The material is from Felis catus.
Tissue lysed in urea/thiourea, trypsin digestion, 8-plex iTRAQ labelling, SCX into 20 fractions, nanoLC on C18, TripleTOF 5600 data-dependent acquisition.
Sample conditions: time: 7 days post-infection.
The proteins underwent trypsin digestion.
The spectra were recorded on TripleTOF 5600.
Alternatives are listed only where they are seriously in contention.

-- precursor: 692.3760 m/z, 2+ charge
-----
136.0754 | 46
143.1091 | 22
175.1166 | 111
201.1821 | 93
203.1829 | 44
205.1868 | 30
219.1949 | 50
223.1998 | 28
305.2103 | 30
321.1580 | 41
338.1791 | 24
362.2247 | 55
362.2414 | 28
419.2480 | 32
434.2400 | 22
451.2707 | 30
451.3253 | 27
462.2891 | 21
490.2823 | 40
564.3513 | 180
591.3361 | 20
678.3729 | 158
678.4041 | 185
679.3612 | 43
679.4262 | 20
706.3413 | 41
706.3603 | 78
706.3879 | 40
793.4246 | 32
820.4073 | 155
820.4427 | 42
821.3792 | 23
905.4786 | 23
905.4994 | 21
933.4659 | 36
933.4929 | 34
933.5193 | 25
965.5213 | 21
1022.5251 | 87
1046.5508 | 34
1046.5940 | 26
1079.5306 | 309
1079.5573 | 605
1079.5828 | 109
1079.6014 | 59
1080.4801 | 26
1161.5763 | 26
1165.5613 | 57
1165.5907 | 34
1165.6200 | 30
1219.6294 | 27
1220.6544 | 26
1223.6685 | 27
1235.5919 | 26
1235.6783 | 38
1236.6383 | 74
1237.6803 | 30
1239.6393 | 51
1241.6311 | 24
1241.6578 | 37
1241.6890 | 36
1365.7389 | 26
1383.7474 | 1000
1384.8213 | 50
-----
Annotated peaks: 175.12 y1 +R, 338.18 y2 +Y, 451.27 y3 +L, 564.35 y4 +I, 678.40 y5 +N, 793.42 y6 +D, 965.52 y8 +AT, 1022.53 y9 +G, 419.25 b2 +[+304.2054]-GG, 591.34 b4 +AT, 706.36 b5 +D, 820.41 b6 +N, 933.49 b7 +I, 1046.59 b8 +L, 321.16 y2-NH3, 434.24 y3-NH3, 462.29 a3, 678.37 a5, 905.50 a7, 1383.75 parent, 136.08 Imm-Y, 305.21 cleaved tag
ID: [+304.2054]-GGATDNILYR
Posterior probability: 99%
Alternatives: n/a
Molecular formula: C53[13C]7H98N17[15N]O19
Calculated mass: 1382.7461 Da
Precursor mass error: -6.2 ppm
Intensity explained: 49%
Backbone bonds with an ion: 8 of 9
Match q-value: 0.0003
Source protein: Cytochrome c oxidase subunit 7A1, mitochondrial (SAMD13, A0ABI7ZTB0)
Location: 84-93
Organism: Felis catus
Measured neutral mass: 1382.737 Da